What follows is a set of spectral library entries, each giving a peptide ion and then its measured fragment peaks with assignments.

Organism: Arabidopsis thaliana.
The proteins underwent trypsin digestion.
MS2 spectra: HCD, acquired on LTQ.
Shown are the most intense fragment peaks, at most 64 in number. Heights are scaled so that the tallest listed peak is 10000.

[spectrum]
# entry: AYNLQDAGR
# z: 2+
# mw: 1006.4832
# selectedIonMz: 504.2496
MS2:
100.112: 778,
102.055: 1074,
110.071: 1794,
120.081: 3635,
129.102: 3968,
130.086: 1370,
133.060: 674,
136.075: 7708 Y immonium,
143.118: 3455,
147.112: 3608,
149.044: 766,
158.092: 1206 y1-NH3,
171.112: 5580,
173.128: 729,
175.119: 7166 y1,
179.048: 1438,
183.112: 781,
185.164: 673,
199.180: 1115,
200.139: 1659,
201.086: 980,
201.122: 1323,
204.134: 1070,
207.112: 7918 a2,
215.138: 897,
216.097: 990,
217.080: 1291,
227.175: 2334,
228.134: 1042,
229.154: 1176,
232.139: 981 y2,
235.107: 2965 b2,
238.118: 1238,
243.133: 1398,
244.093: 749 internal DAG,
245.076: 937,
258.143: 972,
260.196: 1786,
271.176: 2437,
272.171: 10000,
278.116: 3526,
285.198: 683,
288.202: 9579,
299.063: 1196,
300.061: 804,
303.177: 2738 y3,
341.217: 808,
349.150: 1690 b3,
376.187: 2439,
391.194: 684 internal YNL,
407.229: 2508,
418.203: 2321 y4,
486.265: 2332,
487.248: 1937,
515.277: 1094,
529.239: 823 y5-NH3,
546.262: 3625 y5,
590.320: 938,
659.344: 2906 y6,
736.321: 1273,
756.362: 1165 y7-NH3,
766.403: 719,
773.389: 5050 y7,
835.387: 783
Confidence: 0.99

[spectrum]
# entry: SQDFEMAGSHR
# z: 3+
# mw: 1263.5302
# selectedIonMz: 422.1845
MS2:
101.071: 1115 Q immonium,
102.055: 1398 E immonium,
104.053: 1492 M immonium,
105.066: 2688,
110.072: 1362 H immonium,
115.087: 2263,
117.066: 1215,
120.081: 6973 F immonium,
129.102: 4255,
130.086: 1919,
136.076: 10000,
143.118: 1029,
145.061: 1630,
147.113: 5103,
171.149: 968,
173.128: 948,
175.119: 4172 y1,
181.060: 989,
183.113: 1008,
185.165: 2822,
198.123: 1722,
204.134: 1220,
213.159: 646,
216.098: 1742 b2,
226.118: 3259,
231.114: 912,
235.107: 3545,
246.127: 7676,
249.123: 1888,
249.159: 1543,
258.145: 1719,
263.102: 1628,
264.137: 799 y5++,
274.122: 2551,
276.159: 2334,
277.118: 1116,
283.141: 805,
308.171: 909,
310.175: 1174,
338.182: 771,
364.196: 1143,
371.238: 865,
385.169: 656 y7-H2O++,
391.183: 1627,
392.145: 1233 internal DFE,
399.209: 647 y3,
413.215: 1561,
456.231: 3955 y4,
459.268: 760,
527.268: 3618 y5,
530.304: 1175,
538.250: 2169,
567.289: 747,
568.271: 1658,
617.336: 7583,
632.298: 3147,
647.373: 968,
658.308: 1896 y6,
682.313: 750,
701.314: 981,
728.374: 1227,
745.394: 2698,
758.330: 676,
787.354: 981 y7
Confidence: 0.99

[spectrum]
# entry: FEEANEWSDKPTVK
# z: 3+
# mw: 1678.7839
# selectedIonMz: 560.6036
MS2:
101.071: 787,
102.055: 847 E immonium,
110.071: 1653,
120.081: 10000 F immonium,
129.102: 3525 y1-H2O,
130.086: 2117 y1-NH3,
136.075: 2170,
140.071: 626,
143.118: 925,
147.113: 3955 y1,
156.077: 648,
157.133: 961,
159.091: 1644 W immonium,
169.133: 689,
171.113: 955,
173.128: 1309,
175.119: 1267,
185.092: 1285,
185.128: 883,
186.089: 956,
200.139: 651,
201.123: 1509,
202.117: 571,
203.102: 947,
212.103: 1466,
213.087: 626,
215.139: 1372,
223.155: 740,
230.113: 1129,
231.095: 668,
234.145: 1036,
243.133: 534,
244.094: 672,
244.130: 665,
249.123: 3679 a2,
251.150: 665,
260.196: 1134,
274.187: 873,
277.118: 1724 b2,
299.136: 815,
315.203: 922,
343.197: 701,
347.228: 1340 y3,
430.222: 580,
444.283: 1230 y4,
497.283: 644,
517.337: 677,
543.311: 1302,
551.809: 4329,
572.374: 620 y5,
604.376: 1345,
605.334: 1750,
605.825: 601,
691.399: 3313,
702.345: 655 y12++,
707.340: 601,
774.437: 984 y7,
804.481: 570,
836.384: 558,
890.475: 539,
891.510: 1743,
892.532: 784,
937.422: 609,
960.513: 740 y8
Confidence: 0.99

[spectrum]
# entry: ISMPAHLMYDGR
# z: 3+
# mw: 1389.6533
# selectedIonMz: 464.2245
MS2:
104.053: 1022 M immonium,
110.071: 2576 H immonium,
120.081: 3513,
129.102: 4849,
130.065: 1311,
130.086: 1216,
133.060: 1040,
136.075: 10000 Y immonium,
143.081: 715,
147.112: 2272,
156.076: 2230,
157.097: 594,
157.133: 3181,
159.091: 944,
171.149: 1884,
173.128: 1195 a2,
175.086: 718,
175.119: 1493 y1,
179.048: 687,
183.149: 1113,
185.091: 536,
185.128: 1221,
185.164: 1066,
191.082: 1572,
199.144: 648,
199.180: 836,
200.138: 805,
201.123: 1505 b2,
211.143: 815,
213.159: 684,
223.107: 4192,
228.134: 664,
232.140: 2369 y2,
234.145: 663,
235.143: 1338,
242.149: 1099,
251.101: 723,
276.166: 558,
294.180: 750,
299.171: 1017,
306.155: 544 internal PAH,
322.153: 632,
331.175: 1152,
333.190: 696,
349.187: 541,
357.248: 1431,
365.235: 791,
382.661: 1954,
417.245: 1072,
446.209: 1466 y7++,
510.239: 621,
516.313: 1687,
530.254: 1840 y9++,
565.277: 742,
572.352: 571,
581.270: 922,
601.369: 1875,
629.399: 808,
641.267: 1128 y5,
729.463: 1225,
743.439: 2345,
754.352: 1179 y6,
767.352: 619,
845.449: 776
Confidence: 0.99

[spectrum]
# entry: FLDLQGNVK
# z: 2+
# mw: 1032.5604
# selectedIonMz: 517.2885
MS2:
101.071: 589 Q immonium,
102.055: 469,
110.071: 1226,
120.081: 10000 F immonium,
129.102: 3146 y1-H2O,
130.086: 866 y1-NH3,
136.075: 2724,
147.113: 1770 y1,
155.081: 535,
157.133: 1399,
158.092: 692,
159.091: 1072,
159.113: 796,
173.128: 2118,
175.119: 5786,
179.048: 1329,
183.149: 1103,
185.128: 999,
187.086: 393,
199.180: 4643,
200.139: 415,
201.123: 1346,
211.143: 1193,
215.138: 434,
218.149: 422,
227.175: 2462,
229.117: 558,
233.164: 5648 a2,
242.148: 400,
261.160: 933 b2,
266.080: 984,
273.118: 1270,
283.143: 613,
298.212: 394,
304.162: 621,
356.684: 2038,
376.185: 977 b3,
404.194: 497,
417.246: 1186 y4,
425.211: 688,
436.195: 1066,
499.293: 599,
500.285: 509,
528.276: 544 y5-NH3,
532.273: 445,
540.237: 710,
545.303: 757 y5,
551.223: 1446,
605.349: 612,
615.311: 452,
645.350: 470,
658.392: 926 y6,
687.308: 1064,
712.361: 1842,
719.360: 701,
720.344: 797,
734.377: 595,
737.302: 1623,
773.414: 3800 y7,
808.338: 4099,
832.431: 666,
850.369: 1216,
886.499: 625 y8,
921.416: 1178
Confidence: 0.99